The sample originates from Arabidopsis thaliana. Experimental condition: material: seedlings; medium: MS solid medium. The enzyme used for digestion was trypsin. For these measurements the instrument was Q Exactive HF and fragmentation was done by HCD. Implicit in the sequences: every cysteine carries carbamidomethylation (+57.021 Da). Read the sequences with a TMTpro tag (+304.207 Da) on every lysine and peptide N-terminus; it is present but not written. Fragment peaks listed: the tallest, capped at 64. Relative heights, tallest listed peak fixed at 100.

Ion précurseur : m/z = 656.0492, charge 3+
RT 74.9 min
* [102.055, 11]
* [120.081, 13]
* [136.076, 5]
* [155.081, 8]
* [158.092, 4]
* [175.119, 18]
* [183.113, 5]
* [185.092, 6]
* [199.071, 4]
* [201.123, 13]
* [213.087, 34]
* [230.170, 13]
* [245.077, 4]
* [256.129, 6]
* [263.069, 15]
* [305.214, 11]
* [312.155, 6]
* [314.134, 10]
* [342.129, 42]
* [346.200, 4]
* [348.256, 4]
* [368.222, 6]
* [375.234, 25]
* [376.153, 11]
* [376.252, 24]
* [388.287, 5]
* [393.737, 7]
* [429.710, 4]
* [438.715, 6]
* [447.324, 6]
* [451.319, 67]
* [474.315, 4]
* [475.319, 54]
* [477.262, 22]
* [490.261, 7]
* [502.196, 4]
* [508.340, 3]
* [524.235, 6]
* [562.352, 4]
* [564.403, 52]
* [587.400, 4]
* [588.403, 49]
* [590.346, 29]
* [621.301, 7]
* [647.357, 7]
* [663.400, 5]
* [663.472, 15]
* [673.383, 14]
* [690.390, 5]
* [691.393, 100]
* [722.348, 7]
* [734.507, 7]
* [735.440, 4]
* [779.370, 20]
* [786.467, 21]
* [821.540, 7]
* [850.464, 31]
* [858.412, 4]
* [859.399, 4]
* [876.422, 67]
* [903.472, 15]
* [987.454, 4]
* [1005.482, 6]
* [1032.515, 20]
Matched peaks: [(451.32, "y1"), (564.40, "y2"), (663.47, "y3"), (734.51, "y4"), (821.54, "y5"), (477.26, "b2"), (590.35, "b3"), (691.39, "b4"), (903.47, "b6"), (1032.52, "b7"), (673.38, "b4-H2O"), (562.35, "a3"), (663.40, "a4"), (314.13, "internal TPD"), (342.13, "internal PDE"), (102.06, "imm. E"), (305.21, "cleaved tag")]
Match: GDITPDELSAVIK [0.99]
PTMs: only the fixed ones | Calculated mass: 1965.1280 Da | Precursor error: -1.1 ppm | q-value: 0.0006 | Residues whose order the peaks leave open: G1-D2, P5-D6